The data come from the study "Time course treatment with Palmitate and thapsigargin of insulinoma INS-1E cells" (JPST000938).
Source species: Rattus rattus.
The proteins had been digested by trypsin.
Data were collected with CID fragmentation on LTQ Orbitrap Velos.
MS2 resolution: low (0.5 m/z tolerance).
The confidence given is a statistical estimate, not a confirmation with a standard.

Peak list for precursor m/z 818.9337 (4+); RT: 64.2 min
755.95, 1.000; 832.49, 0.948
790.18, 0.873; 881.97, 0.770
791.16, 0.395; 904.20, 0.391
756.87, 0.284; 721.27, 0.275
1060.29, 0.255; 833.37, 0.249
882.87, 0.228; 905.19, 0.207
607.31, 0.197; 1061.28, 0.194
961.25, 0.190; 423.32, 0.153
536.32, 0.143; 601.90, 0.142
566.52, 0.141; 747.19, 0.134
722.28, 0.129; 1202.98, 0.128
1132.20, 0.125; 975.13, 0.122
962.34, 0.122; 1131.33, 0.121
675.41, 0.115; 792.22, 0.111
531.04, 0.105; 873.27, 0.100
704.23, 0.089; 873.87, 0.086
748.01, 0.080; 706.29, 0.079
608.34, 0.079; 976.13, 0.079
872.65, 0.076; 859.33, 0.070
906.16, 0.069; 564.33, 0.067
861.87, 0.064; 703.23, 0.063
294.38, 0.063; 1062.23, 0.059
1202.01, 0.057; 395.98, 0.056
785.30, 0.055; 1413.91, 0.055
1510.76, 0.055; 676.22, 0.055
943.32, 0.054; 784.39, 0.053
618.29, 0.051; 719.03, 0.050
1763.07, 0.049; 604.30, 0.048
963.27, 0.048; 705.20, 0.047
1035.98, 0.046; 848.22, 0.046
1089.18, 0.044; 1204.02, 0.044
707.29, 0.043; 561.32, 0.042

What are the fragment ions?
564.33 → y4
790.18 → y6
904.20 → y7
975.13 → y8
1510.76 → y13
755.95 → y13(2+)
861.87 → y15(2+)
1035.98 → y18(2+)
618.29 → b3
747.19 → b4
848.22 → b5
961.25 → b6
1060.29 → b7
1131.33 → b8
601.90 → b9(2+)
675.41 → b10(2+)
832.49 → b13(2+)
881.97 → b14(2+)
943.32 → b6-H2O
873.27 → b14-H2O(2+) or b14-NH3(2+)
748.01 → b4 13C
791.16 → y6 13C
905.19 → y7 13C
976.13 → y8 13C
1061.28 → b7 13C

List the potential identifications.
(+304.21)-EAIETIVAAM(+15.99)SNLVPPVELANPENQFR (confidence 99%)